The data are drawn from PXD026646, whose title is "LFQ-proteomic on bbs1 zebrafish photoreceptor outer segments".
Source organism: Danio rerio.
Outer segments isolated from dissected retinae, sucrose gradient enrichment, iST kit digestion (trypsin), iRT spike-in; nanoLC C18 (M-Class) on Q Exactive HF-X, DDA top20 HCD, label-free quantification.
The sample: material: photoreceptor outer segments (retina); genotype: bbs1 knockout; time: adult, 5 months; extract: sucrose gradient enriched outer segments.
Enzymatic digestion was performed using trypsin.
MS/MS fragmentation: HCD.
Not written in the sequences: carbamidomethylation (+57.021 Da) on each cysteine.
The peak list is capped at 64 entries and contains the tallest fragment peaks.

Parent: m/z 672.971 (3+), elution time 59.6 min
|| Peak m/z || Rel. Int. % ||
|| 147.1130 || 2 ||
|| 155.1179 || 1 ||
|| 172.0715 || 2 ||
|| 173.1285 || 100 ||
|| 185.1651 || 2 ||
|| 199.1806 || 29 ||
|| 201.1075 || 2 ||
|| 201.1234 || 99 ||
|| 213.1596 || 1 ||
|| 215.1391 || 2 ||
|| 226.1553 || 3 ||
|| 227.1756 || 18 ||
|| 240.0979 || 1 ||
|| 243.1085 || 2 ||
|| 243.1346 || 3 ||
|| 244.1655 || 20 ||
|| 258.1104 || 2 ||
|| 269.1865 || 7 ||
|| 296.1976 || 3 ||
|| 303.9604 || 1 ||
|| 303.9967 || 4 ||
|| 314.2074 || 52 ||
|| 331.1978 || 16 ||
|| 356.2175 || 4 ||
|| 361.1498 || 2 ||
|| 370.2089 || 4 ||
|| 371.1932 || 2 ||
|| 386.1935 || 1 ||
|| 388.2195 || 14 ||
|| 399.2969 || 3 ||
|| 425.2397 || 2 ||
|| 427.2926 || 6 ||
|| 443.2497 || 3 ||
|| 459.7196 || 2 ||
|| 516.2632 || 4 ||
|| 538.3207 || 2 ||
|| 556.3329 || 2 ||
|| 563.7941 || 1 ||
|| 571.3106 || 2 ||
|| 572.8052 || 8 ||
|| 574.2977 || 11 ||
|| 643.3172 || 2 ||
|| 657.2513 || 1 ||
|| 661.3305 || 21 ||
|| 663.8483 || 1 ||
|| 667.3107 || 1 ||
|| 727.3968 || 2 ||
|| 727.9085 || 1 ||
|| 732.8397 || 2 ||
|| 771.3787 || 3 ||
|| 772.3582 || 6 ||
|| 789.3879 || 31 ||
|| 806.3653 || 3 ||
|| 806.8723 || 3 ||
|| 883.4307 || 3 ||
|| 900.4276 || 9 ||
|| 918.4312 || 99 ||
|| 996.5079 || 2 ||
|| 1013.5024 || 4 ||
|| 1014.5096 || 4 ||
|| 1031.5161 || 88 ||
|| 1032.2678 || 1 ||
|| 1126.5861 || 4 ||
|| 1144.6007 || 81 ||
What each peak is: 147.11 -> y1, 667.31 -> y11(2+), 732.84 -> y12(2+), 806.37 -> y13(2+), 172.07 -> b2, 243.11 -> b3, 806.87 -> y13(2+)+i
Putative peptide: GNAYFMQEDLEESAERK
Probability: 0.90
Close rivals: none
Chemical formula: C85H129N23O32S | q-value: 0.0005 | Protein: Sodium/potassium-transporting ATPase subunit beta (atp1b4, E7F9R1) | Measured neutral mass: 2015.891 Da | Order taken from the database: G1-N2, Q7-R16
Likely interfering peptide: TVIIEQSWGSPK/2 at m/z 672.86, with 201.12 -> b2, 244.17 -> y2, 314.21 -> b3, 331.20 -> y3, 388.22 -> y4, 427.29 -> b4, 556.33 -> b5, 574.30 -> y5, 661.33 -> y6, 789.39 -> y7, 918.43 -> y8, 1031.52 -> y9, 1144.60 -> y10